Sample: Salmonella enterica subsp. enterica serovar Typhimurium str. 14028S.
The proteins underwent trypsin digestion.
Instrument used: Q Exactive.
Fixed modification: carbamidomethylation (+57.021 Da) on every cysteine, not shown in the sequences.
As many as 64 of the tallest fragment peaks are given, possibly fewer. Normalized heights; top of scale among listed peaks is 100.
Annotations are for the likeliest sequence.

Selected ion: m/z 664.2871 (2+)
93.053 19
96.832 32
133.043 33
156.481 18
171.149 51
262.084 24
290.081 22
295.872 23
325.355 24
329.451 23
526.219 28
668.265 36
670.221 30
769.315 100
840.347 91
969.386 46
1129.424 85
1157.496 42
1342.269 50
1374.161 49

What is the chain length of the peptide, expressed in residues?
Length: 11 residues.

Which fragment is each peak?
y5 = 668.265 | y6 = 769.315 | y7 = 840.347 | y8 = 969.386 | y9 = 1129.424 | a2 = 171.149 | internal-CE-CO = 262.084 | internal-CE = 290.081 | Imm-C(cam) = 133.043

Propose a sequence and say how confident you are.
VVCEATMMCAR
Assignment confidence: very high, 99%
Alternative assignments: none